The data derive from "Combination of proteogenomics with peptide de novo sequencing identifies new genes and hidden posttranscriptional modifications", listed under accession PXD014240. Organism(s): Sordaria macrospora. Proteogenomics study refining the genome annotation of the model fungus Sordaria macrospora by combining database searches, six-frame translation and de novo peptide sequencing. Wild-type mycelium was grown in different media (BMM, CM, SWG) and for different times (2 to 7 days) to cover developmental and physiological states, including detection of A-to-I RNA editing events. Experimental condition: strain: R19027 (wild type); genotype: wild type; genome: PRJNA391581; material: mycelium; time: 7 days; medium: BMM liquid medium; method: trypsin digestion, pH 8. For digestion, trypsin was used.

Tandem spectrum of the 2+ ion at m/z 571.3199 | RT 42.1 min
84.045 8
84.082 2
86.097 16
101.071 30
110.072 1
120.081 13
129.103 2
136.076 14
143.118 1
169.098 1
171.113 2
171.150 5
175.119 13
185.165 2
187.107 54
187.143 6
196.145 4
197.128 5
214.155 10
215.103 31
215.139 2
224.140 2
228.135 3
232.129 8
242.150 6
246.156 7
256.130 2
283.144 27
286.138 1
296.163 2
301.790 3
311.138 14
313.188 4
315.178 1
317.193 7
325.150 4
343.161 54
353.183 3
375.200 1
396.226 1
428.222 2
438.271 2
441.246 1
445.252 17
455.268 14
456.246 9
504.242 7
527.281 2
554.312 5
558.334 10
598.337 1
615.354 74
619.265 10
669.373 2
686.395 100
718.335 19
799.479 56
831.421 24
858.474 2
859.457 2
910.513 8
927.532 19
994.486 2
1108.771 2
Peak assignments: 686.395 -> y7, 615.354 -> y6, 799.479 -> y8, 187.107 -> a2, 343.161 -> b3, 215.103 -> b2, 101.071 -> imm. Q, 927.532 -> y9, 445.252 -> y4, 86.097 -> imm. L/I, 175.119 -> y1, 214.155 -> QI-CO internal, 558.334 -> y5, 456.246 -> b4, 84.045 -> imm. Q-NH3, 910.513 -> y9-NH3, 317.193 -> y3, 246.156 -> y2, 242.150 -> QI internal, 313.188 -> QIA internal, 325.150 -> b3-H2O, 228.135 -> VQ internal, 428.222 -> y4-NH3, 669.373 -> y7-NH3, 527.281 -> b5, 171.113 -> GI internal, 598.337 -> y6-NH3, 143.118 -> GI-CO internal
Match: DVQIAGIQAAR
Conf.: confident, 99%
Theoretical neutral mass: 1140.6251 Da | Error: +0.1 ppm | Backbone bonds with an ion: 9 of 10 | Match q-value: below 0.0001 | Species: Sordaria macrospora | Order taken from the database: D1-V2